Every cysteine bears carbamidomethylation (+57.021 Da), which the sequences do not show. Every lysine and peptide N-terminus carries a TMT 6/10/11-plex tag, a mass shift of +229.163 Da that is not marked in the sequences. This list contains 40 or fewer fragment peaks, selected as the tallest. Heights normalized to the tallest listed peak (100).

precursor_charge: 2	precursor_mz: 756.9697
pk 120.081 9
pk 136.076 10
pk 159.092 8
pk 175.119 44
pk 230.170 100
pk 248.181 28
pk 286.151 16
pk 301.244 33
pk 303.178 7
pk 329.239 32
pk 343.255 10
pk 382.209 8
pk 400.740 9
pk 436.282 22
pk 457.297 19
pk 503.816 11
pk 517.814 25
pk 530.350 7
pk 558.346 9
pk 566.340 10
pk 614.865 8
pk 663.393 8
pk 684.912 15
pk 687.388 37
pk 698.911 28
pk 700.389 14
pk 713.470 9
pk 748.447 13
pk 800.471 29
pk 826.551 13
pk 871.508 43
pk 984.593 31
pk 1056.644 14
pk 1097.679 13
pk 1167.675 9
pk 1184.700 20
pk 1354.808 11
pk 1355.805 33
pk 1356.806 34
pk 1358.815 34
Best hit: VQTEIALLLQR, 0.99
Elemental formula: C65[13C]4H122N17[15N]O19
Calculated monoisotopic mass: 1511.9238 Da
Mass error: +0.7 ppm
Share of listed intensity explained: 58%
Bonds covered: 10 of 10
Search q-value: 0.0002
Precursor neutral mass: 1511.925 Da
Annotation: 230.170 (tag ion); 175.119 (y1); 871.508 (b6); 687.388 (b4); 301.244 (a1); 329.239 (b1); 984.593 (b7); 800.471 (b5); 1184.700 (y10); 457.297 (b2); 286.151 (y2-NH3); 1056.644 (y9); 1097.679 (b8); 826.551 (y7); 713.470 (y6); 1167.675 (y10-NH3); 558.346 (b3); 303.178 (y2); 530.350 (a3)

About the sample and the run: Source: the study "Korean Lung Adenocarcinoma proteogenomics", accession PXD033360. This sample is of Homo sapiens origin. Proteins were cut into peptides with trypsin. Spectra were acquired by HCD fragmentation; the instrument was Q Exactive.